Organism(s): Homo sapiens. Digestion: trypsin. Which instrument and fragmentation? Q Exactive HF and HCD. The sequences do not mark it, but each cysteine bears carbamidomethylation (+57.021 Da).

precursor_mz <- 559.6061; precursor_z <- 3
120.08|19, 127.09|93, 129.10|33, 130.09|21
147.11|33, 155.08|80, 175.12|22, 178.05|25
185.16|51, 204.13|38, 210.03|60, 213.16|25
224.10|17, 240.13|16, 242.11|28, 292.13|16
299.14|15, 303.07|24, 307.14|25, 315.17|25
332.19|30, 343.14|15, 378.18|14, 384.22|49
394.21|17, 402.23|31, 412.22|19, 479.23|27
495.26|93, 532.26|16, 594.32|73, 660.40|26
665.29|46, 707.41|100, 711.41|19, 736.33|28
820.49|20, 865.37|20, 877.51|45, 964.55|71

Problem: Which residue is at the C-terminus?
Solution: Lysine (K).

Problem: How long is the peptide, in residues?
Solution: 16 residues in total.

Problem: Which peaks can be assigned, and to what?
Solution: y1 +K 147.11, y2 +C 307.14, y3 +A 378.18, y4 +T 479.23, y6 +GE 665.29, y7 +A 736.33, y8 +E 865.37, b2 +VL 213.16, y1-H2O 129.10, y1-NH3 130.09, a2 185.16, int. PMN 343.14

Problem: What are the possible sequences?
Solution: VLPMNTGVEAGETACK
Match probability: 99%
Looks chimeric with: GPSGLLVYQGK/2 at m/z 559.82, with b2 155.08, y2 204.13, b3 242.11, b4 299.14, y3 332.19, b5 412.22, y4 495.26, y5 594.32, y6 707.41, y7 820.49, y8 877.51, y9 964.55